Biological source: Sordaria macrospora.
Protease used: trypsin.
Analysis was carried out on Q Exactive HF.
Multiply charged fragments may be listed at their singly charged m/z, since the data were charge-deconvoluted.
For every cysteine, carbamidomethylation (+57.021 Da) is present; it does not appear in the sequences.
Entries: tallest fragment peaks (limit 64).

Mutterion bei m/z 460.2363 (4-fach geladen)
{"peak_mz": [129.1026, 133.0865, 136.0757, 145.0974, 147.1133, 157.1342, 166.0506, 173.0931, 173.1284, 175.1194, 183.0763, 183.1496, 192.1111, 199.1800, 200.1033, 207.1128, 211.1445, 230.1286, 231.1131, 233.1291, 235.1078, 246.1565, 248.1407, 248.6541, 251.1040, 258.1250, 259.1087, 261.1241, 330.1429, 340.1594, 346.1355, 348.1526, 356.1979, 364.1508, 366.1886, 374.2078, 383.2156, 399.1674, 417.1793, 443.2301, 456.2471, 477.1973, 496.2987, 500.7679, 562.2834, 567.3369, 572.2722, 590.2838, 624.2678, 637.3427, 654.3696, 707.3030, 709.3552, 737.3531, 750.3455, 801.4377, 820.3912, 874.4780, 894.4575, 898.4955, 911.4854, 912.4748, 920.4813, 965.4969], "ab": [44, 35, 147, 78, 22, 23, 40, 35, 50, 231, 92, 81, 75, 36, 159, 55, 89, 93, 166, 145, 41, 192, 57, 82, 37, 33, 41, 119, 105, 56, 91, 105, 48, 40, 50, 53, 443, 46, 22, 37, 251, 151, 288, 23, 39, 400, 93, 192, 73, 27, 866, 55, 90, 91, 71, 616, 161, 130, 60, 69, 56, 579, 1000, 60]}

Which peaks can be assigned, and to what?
{"y6": 654.3696, "y7": 801.4377, "y8-NH3": 912.4748, "y3": 383.2156, "y5": 567.3369, "y4": 496.2987, "y8-H2O(2+)": 456.2471, "y1": 175.1194, "y2": 246.1565, "b5": 590.2838, "b7-H2O": 820.3912, "internal AQ": 200.1033, "internal PYSE": 477.1973, "immonium Y": 136.0757, "internal PY-CO": 233.1291, "internal PY": 261.1241, "b5-H2O": 572.2722, "b6": 737.3531, "a6": 709.3552, "b2": 211.1445, "y4(2+)": 248.6541, "a2": 183.1496, "internal TA-CO": 145.0974, "y3(2+)": 192.1111, "internal PYSEF": 624.2678, "y8-H2O": 911.4854, "internal FS-CO": 207.1128, "b3": 374.2078, "y3-NH3": 366.1886, "b3-H2O": 356.1979, "internal FS": 235.1078, "internal SEF": 364.1508, "b4-H2O": 443.2301, "internal YS": 251.1040, "internal TA": 173.0931, "y6-NH3": 637.3427, "y9(2+)": 500.7679}

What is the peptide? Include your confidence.
LPYSEFTAQFSALHAR (0.99)